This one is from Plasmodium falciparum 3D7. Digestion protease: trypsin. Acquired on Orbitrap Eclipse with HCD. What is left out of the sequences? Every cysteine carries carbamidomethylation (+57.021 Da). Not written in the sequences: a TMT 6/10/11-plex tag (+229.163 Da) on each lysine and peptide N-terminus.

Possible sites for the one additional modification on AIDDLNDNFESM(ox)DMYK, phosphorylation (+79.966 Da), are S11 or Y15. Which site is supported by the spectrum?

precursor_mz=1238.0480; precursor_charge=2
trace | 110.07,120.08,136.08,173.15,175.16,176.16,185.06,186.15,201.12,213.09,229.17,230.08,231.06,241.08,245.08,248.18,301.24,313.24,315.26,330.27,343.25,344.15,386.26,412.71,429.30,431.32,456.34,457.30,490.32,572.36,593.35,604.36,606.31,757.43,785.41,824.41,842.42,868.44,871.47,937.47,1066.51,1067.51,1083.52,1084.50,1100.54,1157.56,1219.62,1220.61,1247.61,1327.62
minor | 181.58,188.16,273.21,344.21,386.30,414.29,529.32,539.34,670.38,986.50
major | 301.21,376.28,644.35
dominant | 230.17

The modified residue is S11: AIDDLNDNFES(ph)M(ox)DMYK. Fits S11, not Y15: y2+ at 539.34, y3+ at 670.38 and y4+ at 785.41.

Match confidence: confident
Assignments: y1+ +K at 376.28, y2+ +Y at 539.34, y3+ +M at 670.38, y4+ +D at 785.41, b1+ +A at 301.21, b2+ +I at 414.29, b3+ +D at 529.32, b4+ +D at 644.35, b5+ +L at 757.43, b6+ +N at 871.47, b7+ +D at 986.50, b8+ +N at 1100.54, b9+ +F at 1247.61, y5-CH4SO+ at 868.44, b8-NH3+ at 1083.52, a1+ at 273.21, a2+ at 386.30, a9+ at 1219.62, internal ND at 230.08, internal DD at 231.06, internal IDD at 344.15, Imm-F at 120.08, Imm-Y at 136.08, tag ion at 230.17, a9+ isotope at 1220.61